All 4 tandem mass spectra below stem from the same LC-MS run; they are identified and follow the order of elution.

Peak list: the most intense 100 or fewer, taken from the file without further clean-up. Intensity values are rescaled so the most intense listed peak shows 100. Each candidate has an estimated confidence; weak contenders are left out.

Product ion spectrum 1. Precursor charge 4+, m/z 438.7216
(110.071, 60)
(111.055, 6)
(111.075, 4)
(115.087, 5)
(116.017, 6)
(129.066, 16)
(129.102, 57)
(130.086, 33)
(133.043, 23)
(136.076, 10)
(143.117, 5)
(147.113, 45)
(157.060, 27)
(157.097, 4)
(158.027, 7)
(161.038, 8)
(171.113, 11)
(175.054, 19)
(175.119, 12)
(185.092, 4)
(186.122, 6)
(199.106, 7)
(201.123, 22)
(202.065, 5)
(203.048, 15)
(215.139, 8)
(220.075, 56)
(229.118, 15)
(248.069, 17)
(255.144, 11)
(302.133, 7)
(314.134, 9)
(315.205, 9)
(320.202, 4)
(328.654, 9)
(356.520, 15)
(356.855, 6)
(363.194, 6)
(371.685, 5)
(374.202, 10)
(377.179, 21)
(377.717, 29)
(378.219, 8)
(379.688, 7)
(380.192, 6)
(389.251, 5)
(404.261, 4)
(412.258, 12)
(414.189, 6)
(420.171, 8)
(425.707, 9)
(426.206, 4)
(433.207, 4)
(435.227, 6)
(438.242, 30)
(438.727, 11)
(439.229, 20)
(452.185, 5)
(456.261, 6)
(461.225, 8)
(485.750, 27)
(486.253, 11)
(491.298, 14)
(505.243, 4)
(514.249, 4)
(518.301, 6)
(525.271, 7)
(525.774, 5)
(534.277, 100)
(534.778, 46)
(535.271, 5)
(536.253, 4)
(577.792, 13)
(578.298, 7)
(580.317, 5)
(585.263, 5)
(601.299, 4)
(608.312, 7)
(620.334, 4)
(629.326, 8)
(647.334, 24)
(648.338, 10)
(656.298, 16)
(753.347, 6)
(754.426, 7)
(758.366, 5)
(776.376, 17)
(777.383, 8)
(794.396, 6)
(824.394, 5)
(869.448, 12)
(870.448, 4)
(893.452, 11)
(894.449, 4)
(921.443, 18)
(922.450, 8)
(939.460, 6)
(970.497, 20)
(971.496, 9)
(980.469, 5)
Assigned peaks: immonium H 110.071; immonium H isotope 111.075; y(1)-H2O 129.102; y(1)-NH3 130.086; y(1) 147.113; a(2) 215.139; y(3) 404.261; b(8)-H2O++ 414.189; y(4) 491.298; b(10)-H2O++ 514.249; b(5)-H2O 536.253; y(5) 620.334; y(7)-H2O 776.376; y(7)-H2O isotope 777.383; y(7) 794.396
What it could be:
* ELHSSPHGLSSESTRK (90%)
Molecular formula: C72H118N24O27; Bonds covered: 5 of 15; Protein: Potassium channel tetramerisation domain containing 17 (Kctd17, E0CYQ0); Taxon: Mus musculus; Observed mass: 1750.857 Da

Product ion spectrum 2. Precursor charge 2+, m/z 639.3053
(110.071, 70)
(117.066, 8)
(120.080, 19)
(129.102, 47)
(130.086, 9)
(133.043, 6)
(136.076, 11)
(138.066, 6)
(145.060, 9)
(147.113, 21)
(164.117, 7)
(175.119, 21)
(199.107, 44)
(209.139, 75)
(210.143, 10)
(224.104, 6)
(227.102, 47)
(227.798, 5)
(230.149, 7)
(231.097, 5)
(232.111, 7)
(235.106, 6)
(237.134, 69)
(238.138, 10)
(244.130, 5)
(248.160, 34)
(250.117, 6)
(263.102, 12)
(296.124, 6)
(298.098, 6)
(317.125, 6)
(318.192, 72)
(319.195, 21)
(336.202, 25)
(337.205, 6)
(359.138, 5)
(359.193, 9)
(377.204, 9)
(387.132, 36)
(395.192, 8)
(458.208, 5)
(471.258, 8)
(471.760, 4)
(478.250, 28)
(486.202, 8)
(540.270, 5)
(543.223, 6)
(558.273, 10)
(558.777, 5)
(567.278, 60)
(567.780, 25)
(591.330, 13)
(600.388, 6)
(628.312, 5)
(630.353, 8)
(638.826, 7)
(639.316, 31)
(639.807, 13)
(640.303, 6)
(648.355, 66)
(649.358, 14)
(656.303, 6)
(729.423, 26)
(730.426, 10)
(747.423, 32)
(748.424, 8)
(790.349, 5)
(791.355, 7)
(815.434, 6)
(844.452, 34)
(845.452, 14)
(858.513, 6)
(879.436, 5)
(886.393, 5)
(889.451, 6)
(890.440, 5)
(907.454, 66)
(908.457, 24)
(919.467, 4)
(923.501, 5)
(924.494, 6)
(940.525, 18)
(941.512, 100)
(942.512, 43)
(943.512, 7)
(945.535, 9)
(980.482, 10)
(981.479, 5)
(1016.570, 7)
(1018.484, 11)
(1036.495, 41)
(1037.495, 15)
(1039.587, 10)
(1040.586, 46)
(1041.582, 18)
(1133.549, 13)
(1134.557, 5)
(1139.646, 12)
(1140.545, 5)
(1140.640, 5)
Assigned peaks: a(2) 117.066; y(1)-H2O 129.102; y(1)-NH3 130.086; immonium C(cam) 133.043; b(2) 145.060; y(1) 147.113; b(3)-H2O 224.104; y(2)-H2O 230.149; y(2) 248.160; int. C[Carbamidomethyl]VG 317.125; y(3)-H2O 359.193; y(3) 377.204; int. PEC[Carbamidomethyl] 387.132; y(4) 478.250; int. PEC[Carbamidomethyl]V 486.202; int. PEC[Carbamidomethyl]VG 543.223; y(10)-H2O++ 558.273; y(10)-H2O++ isotope 558.777; y(10)++ 567.278; y(10)++ isotope 567.780; y(5) 591.330; y(6) 648.355; y(6) isotope 649.358; int. PEC[Carbamidomethyl]VGL 656.303; y(7) 747.423; y(7) isotope 748.424; y(8)-H2O 889.451; y(8) 907.454; y(8) isotope 908.457; y(9)-H2O 1018.484; y(9) 1036.495; y(9) isotope 1037.495; y(10) 1133.549; y(10) isotope 1134.557
What it could be:
* GSPEC[Carbamidomethyl]VGLTETK (99%)
Molecular formula: C52H88N14O21S; Bonds covered: 10 of 11; Protein: Stromal interaction molecule 2 (Stim2, P83093); Taxon: Mus musculus; Observed mass: 1276.596 Da
Likely also present: HVVPNEVVVQR [z=2] - y(1) 175.119; b(2) 237.134; b(3) 336.202; y(6) 729.423; y(8) 940.525; y(9) 1039.587

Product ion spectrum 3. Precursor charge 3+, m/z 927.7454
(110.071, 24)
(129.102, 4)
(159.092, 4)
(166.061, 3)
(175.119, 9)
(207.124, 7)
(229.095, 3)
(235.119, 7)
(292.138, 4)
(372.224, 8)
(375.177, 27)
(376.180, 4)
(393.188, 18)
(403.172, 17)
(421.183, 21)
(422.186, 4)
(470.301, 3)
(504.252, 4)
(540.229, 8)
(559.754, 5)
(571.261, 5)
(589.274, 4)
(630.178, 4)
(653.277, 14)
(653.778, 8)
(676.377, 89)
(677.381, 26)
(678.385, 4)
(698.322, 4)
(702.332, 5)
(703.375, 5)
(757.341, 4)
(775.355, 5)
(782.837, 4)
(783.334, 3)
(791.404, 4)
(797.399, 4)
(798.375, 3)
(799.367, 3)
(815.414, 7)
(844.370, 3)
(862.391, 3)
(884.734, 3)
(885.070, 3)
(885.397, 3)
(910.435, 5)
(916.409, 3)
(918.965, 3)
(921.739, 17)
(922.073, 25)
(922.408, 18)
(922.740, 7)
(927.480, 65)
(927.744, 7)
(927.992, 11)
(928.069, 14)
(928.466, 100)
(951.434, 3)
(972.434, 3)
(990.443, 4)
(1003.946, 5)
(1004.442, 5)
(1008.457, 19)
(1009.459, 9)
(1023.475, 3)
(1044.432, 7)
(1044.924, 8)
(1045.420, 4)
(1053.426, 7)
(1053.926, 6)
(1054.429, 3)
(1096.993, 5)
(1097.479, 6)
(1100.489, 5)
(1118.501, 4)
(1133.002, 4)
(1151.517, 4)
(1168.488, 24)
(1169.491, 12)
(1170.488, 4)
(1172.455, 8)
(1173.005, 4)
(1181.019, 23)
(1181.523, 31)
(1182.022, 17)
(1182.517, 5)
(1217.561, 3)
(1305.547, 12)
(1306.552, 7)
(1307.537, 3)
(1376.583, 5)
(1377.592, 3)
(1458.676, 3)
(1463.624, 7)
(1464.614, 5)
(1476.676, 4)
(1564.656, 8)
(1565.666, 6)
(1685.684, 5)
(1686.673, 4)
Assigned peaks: immonium H 110.071; immonium W 159.092; y(1) 175.119; int. PH-CO 207.124; int. PH 235.119; int. GPH 292.138; a(4) 393.188; b(4)-H2O 403.172; b(4) 421.183; b(4) isotope 422.186; b(10)++ 559.754; b(6)-H2O 571.261; b(6) 589.274; y(11)++ 653.277; y(11)++ isotope 653.778; y(6) 676.377; y(6) isotope 677.381; y(6) 2nd isotope 678.385; int. PAWSQQ 698.322; b(7)-H2O 757.341; b(7) 775.355; y(14)++ 782.837; y(14)++ isotope 783.334; y(7) 791.404; b(15)-H2O++ 798.375; b(8)-H2O 844.370; b(8) 862.391; y(24)+++ 884.734; y(24)+++ isotope 885.070; y(24)+++ 2nd isotope 885.397; p-H2O+++ 921.739; p-H2O+++ isotope 922.073; p-H2O+++ 2nd isotope 922.408; p-H2O+++ 3rd isotope 922.740; p+++ 927.744; y(8) 951.434; b(9)-H2O 972.434; b(9) 990.443; y(18)++ 1003.946; y(18)++ isotope 1004.442; y(9) 1008.457; y(9) isotope 1009.459; b(19)-H2O++ 1044.432; b(19)++ 1053.426; b(19)++ isotope 1053.926; b(19)++ 2nd isotope 1054.429; y(19)++ 1096.993; b(10)-H2O 1100.489; b(10) 1118.501; y(10) 1168.488; y(10) isotope 1169.491; y(10) 2nd isotope 1170.488; y(21)++ 1181.019; y(21)++ isotope 1181.523; y(21)++ 2nd isotope 1182.022; y(21)++ 3rd isotope 1182.517; b(11) 1217.561; y(11) 1305.547; y(11) isotope 1306.552; y(12) 1376.583; y(12) isotope 1377.592; b(14)-H2O 1458.676; y(13) 1463.624; b(14) 1476.676; y(14) 1564.656; y(14) isotope 1565.666
What it could be:
* EGPHPAWSQQVTSAHC[Carbamidomethyl]GC[Carbamidomethyl]DPSGLFR (99%)
Molecular formula: C118H173N37O38S2; Bonds covered: 17 of 24; Protein: Tensin-1 (Tns1, E9Q0S6); Taxon: Mus musculus; Observed mass: 2780.214 Da

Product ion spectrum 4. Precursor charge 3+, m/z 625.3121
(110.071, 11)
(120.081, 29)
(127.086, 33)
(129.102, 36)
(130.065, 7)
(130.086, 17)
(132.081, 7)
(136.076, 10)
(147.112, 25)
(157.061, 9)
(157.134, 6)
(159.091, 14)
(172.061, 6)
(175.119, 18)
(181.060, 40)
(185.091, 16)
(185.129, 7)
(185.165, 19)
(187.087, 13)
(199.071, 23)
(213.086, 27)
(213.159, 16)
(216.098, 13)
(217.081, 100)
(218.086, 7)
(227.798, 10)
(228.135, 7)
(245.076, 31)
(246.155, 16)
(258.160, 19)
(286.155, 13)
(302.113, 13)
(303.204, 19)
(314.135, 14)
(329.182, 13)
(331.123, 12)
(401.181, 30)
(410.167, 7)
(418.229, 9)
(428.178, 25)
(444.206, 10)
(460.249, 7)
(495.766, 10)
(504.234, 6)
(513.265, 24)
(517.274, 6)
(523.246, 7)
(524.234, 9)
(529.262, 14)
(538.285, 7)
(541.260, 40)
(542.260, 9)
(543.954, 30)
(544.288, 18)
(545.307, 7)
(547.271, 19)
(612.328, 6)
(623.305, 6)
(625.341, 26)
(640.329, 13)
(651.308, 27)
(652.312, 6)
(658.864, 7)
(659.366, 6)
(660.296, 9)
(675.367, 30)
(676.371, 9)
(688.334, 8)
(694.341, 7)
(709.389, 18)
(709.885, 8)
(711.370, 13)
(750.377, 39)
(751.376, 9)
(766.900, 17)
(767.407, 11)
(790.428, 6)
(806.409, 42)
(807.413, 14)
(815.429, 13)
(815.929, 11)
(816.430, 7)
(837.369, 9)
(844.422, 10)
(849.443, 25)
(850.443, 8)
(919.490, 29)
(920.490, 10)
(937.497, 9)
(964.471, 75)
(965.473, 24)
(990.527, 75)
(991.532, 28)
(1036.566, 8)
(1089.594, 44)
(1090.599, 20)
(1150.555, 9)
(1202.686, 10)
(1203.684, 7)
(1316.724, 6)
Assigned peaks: y(1)-H2O 129.102; y(1)-NH3 130.086; y(1) 147.112; a(2) 217.081; a(2) isotope 218.086; b(2) 245.076; y(3) 303.204; a(3) 314.135; y(6)-H2O++ 329.182; int. DTN 331.123; y(4) 418.229; int. PDTN 428.178; int. DTNL 444.206; y(8)++ 460.249; y(9)++ 495.766; y(5)-H2O 529.262; int. PDTNL 541.260; int. PDTNL isotope 542.260; y(15)+++ 543.954; y(15)+++ isotope 544.288; y(10)++ 545.307; y(5) 547.271; int. PDTNLV 640.329; y(12)++ 658.864; y(12)++ isotope 659.366; y(6) 675.367; y(6) isotope 676.371; y(13)++ 709.389; y(13)++ isotope 709.885; y(14)++ 766.900; y(14)++ isotope 767.407; y(7) 806.409; y(7) isotope 807.413; y(15)++ 815.429; y(15)++ isotope 815.929; y(15)++ 2nd isotope 816.430; y(8) 919.490; y(8) isotope 920.490; y(9) 990.527; y(9) isotope 991.532; y(10) 1089.594; y(10) isotope 1090.599; y(11) 1202.686; y(11) isotope 1203.684; y(12) 1316.724
What it could be:
* DEPDTNLVALMKEDGVK (99%)
Molecular formula: C79H132N20O30S; Bonds covered: 14 of 16; Protein: Activator of 90 kDa heat shock protein ATPase homolog 1 (Ahsa1, Q8BK64); Taxon: Mus musculus; Observed mass: 1872.914 Da

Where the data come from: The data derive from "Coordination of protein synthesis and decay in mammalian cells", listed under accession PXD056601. Organism(s): Mus musculus. enzyme=trypsin. Tandem mass spectra were obtained on Orbitrap Exploris 480 by means of HCD fragmentation.